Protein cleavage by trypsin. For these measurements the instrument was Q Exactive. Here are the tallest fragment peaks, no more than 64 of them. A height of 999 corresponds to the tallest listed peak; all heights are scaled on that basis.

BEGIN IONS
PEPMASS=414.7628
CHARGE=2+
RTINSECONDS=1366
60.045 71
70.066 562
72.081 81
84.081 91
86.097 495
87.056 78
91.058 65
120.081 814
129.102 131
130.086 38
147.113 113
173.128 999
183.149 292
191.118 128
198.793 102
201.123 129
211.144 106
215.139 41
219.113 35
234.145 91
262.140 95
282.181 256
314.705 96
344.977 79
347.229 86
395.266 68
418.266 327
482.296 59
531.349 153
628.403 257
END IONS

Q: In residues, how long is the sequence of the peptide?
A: Length: 8 residues.

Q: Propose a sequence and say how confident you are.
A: {"SLPIALSK": "high, 99%"}

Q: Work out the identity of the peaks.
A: y1 147.113 | y2 234.145 | y3 347.229 | y4 418.266 | y5 531.349 | y6 628.403 | y6²⁺ 314.705 | b2 201.123 | b5 482.296 | y1-H2O 129.102 | y1-NH3 130.086 | a1 60.045 | a2 173.128 | int LP-CO 183.149 | int LP 211.144 | int PIA 282.181 | int LPIA 395.266 | Imm-P 70.066 | Imm-K-NH3 84.081 | Imm-L/I 86.097